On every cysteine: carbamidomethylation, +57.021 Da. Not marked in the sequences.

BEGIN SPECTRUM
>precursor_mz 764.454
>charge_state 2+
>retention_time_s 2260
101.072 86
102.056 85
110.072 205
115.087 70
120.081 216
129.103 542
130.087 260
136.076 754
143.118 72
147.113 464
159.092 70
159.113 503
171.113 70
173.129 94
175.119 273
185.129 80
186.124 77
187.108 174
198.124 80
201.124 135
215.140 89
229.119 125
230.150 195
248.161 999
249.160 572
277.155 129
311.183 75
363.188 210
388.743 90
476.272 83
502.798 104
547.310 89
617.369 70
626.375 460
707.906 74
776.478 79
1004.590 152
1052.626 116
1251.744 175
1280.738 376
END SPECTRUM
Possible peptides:
#1 LYPGRPLAIALDTK 99%
Modifications: none; Elemental formula: C71H118N18O19; Share of listed intensity explained: 70%; Backbone bonds with an ion: 7 of 13; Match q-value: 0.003; Source protein: Pyruvate kinase 1 (CDC19, P00549); Location: 73-86; Cleavage: one end was not made by the enzyme; Residues whose order the peaks leave open: P3-I9
Peaks accounted for:
- y1-H2O, 129.103
- y1-NH3, 130.087
- imm. Y, 136.076
- y1, 147.113
- int. LA, 185.129
- int. LD-CO, 201.124
- int. LD, 229.119
- y2-H2O, 230.150
- y2, 248.161
- a2, 249.160
- b2, 277.155
- int. PGR, 311.183
- y3, 363.188
- y4, 476.272
- y5, 547.310
- y12-H2O(2+), 617.369
- y12(2+), 626.375
- y13(2+), 707.906
- b10, 1052.626
- y12, 1251.744
- b12, 1280.738

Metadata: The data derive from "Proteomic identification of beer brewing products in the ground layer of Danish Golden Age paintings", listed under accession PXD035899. Sample conditions: material: painting ground layer (canvas). Proteolysis: trypsin. MS2 spectra: HCD, acquired on Q Exactive HF.